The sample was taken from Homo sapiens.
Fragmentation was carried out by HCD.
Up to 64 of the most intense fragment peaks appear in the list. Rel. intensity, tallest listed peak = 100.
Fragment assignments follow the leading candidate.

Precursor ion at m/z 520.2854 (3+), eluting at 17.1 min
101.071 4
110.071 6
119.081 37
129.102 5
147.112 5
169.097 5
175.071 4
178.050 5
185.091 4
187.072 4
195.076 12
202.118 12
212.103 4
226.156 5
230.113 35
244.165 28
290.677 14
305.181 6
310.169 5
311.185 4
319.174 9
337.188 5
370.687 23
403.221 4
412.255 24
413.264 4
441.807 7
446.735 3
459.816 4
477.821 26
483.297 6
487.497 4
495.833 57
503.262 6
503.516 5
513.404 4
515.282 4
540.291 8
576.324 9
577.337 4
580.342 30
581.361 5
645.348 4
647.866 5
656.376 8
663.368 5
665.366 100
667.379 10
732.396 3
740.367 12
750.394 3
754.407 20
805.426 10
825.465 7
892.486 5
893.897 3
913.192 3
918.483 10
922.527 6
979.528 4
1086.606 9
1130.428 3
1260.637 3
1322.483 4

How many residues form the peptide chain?
16 residues in total.

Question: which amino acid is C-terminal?
Lysine (K)

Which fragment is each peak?
ion	m/z
y1	147.112
y2	244.165
y4	412.255
y5	483.297
y6	580.342
y6++	290.677
y7	667.379
y8	754.407
y14++	665.366
b2	230.113
b5	540.291
b6++	319.174
b8	805.426
b8++	403.221
b9++	446.735
y1-H2O	129.102
y2-H2O	226.156
b2-H2O	212.103
b6-H2O++	310.169
a2	202.118
int PA	169.097
int SS	175.071
int SP	185.091
int PAPA	337.188
int PRGPPA	576.324
immonium Q	101.071

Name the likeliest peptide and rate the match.
TQPRGPPASSPAPAPK, high, 99%